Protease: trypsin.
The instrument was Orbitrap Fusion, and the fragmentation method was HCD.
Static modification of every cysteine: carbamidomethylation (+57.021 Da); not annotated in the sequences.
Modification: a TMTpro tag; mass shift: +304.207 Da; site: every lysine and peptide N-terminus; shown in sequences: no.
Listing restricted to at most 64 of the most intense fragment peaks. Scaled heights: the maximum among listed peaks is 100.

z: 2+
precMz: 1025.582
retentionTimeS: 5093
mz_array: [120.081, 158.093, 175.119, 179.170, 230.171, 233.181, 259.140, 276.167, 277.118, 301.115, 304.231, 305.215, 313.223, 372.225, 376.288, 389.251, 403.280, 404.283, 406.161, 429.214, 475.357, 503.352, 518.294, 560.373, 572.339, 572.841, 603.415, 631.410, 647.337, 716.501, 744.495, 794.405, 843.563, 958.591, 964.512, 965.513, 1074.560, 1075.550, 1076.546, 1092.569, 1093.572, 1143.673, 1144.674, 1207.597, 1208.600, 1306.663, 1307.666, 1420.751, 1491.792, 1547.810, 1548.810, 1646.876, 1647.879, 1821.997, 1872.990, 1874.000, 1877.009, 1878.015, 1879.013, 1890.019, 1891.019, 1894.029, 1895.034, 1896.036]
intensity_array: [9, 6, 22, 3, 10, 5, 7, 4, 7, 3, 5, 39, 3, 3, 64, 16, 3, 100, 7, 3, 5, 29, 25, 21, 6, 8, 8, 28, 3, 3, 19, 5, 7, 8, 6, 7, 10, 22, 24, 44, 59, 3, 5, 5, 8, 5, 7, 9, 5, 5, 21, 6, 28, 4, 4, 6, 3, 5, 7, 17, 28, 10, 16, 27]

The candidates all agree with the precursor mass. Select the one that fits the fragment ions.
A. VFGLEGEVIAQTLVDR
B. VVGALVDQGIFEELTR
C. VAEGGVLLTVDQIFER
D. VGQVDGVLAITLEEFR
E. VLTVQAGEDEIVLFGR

(B)
Matched b and y ions per candidate: 3 for A, 20 for B, 4 for C, 5 for D and 3 for E.

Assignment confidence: confident
Matched peaks:
175.119 y(1) +R
276.167 y(2) +T
389.251 y(3) +L
518.294 y(4) +E
647.337 y(5) +E
794.405 y(6) +F
964.512 y(8) +GI
1092.569 y(9) +Q
1207.597 y(10) +D
1306.663 y(11) +V
1547.810 y(14) +GAL
1646.876 y(15) +V
404.283 b(1) +V
503.352 b(2) +V
560.373 b(3) +G
631.410 b(4) +A
744.495 b(5) +L
843.563 b(6) +V
958.591 b(7) +D
1143.673 b(9) +QG
158.093 y(1)-NH3
259.140 y(2)-NH3
372.225 y(3)-NH3
1074.560 y(9)-H2O
1075.550 y(9)-NH3
376.288 a(1)
475.357 a(2)
603.415 a(4)
716.501 a(5)
277.118 int. FE
301.115 int. DQG
406.161 int. FEE
120.081 immonium F
305.215 tag ion
1076.546 y(9)-NH3 isotope
1093.572 y(9) isotope
1307.666 y(11) isotope